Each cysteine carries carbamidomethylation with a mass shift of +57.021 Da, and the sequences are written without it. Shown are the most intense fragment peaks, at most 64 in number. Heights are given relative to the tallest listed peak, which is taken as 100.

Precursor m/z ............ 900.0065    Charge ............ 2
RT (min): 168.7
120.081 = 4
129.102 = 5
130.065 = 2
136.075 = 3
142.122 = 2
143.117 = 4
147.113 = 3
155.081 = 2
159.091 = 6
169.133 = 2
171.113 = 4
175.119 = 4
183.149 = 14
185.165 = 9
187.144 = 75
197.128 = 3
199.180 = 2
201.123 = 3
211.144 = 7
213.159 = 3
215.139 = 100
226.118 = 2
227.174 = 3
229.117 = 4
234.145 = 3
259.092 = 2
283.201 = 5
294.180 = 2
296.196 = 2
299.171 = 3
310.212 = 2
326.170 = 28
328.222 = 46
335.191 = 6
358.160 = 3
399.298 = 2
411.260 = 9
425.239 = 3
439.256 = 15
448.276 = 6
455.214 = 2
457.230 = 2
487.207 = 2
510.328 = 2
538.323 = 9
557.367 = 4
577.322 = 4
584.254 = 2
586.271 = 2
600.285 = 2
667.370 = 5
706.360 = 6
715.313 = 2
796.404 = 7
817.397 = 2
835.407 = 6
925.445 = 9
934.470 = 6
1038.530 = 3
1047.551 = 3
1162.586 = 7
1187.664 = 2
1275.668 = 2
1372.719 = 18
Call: TILVPIDIVEEELTSK
Match confidence: very high, 99%
Molecular formula: C81H139N17O28
Theoretical neutral mass: 1797.9975 Da
Error: +0.5 ppm
Intensity explained: 80%
Bonds covered: 14 of 15
From protein: Universal stress protein (uspG2, B4EX86)
Location: 4-19
Precursor neutral mass: 1797.998 Da
Peak identities: 215.14 is b2, 187.14 is a2, 328.22 is b3, 326.17 is PID internal, 1372.72 is y12, 439.26 is PIDI internal, 183.15 is PI-CO internal, 185.17 is LV-CO internal, 538.32 is PIDIV internal, 1162.59 is y10, 211.14 is PI internal, 706.36 is y6, 934.47 is y8, 835.41 is y7, 335.19 is y3, 448.28 is y4, 129.10 is y1-H2O, 577.32 is y5, 229.12 is ID internal, 213.16 is LV internal, 234.15 is y2, 147.11 is y1, 197.13 is b2-H2O, 201.12 is ID-CO internal, 227.17 is IL internal, 1047.55 is y9, 425.24 is VPID internal, 358.16 is VEE internal, 1275.67 is y11, 457.23 is DIVE internal, 259.09 is EE internal, 817.40 is y7-H2O, 310.21 is b3-H2O, 199.18 is IL-CO internal

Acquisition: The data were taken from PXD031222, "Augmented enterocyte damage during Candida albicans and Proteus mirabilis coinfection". Organisms in this study: Candida albicans and Proteus mirabilis HI4320. Protease: trypsin. Spectra were acquired on Q Exactive HF.